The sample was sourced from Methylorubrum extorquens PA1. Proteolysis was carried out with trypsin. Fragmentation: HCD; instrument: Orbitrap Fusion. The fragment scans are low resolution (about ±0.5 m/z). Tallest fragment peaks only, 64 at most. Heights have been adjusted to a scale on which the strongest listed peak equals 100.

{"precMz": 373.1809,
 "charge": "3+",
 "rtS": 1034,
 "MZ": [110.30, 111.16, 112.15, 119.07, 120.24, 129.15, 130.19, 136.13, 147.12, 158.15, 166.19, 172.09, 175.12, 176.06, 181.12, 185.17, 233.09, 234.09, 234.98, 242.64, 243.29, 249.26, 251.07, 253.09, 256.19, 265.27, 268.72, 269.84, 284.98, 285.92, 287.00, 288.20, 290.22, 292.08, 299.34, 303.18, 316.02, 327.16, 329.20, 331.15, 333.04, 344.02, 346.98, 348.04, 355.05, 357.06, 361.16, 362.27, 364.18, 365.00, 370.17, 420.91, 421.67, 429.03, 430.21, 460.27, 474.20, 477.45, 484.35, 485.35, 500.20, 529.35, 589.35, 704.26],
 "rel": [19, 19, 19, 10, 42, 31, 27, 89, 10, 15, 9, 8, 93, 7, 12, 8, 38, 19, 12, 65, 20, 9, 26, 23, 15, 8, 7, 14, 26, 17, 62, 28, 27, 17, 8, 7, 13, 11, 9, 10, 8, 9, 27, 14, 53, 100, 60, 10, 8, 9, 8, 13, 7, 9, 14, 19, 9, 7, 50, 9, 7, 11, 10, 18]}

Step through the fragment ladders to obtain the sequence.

Precursor at m/z 373.1809 and 3+, hence neutral mass 1116.521 Da.

Reading the y ions from the C-terminus, with water plus a proton (19.018) as the start:
y1 175.12: +156.10 = R
y2 290.22: +115.10 = D
y3 361.16: +70.94 = A
y4 460.27: +99.11 = V
y5 589.35: +129.08 = E
y6 704.26: +114.91 = D
Difference between MH+ and the last y ion: 413.27 = a gap that this step does not resolve

Sequence with mass gaps: <gap 413.27>DEVADR.

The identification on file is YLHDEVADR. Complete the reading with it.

YLH weighs 413.206, for the gap of 413.27.
Its calculated mass is 1116.520 Da, and the precursor gives 1116.521.

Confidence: almost certain, 99%
Fragment ions: [(136.13, "imm Y"), (175.12, "y1"), (181.12, "y3^2+"), (265.27, "b4^2+"), (290.22, "y2"), (361.16, "y3"), (362.27, "y3 isotope"), (370.17, "b6-H2O^2+"), (460.27, "y4"), (589.35, "y5"), (704.26, "y6")]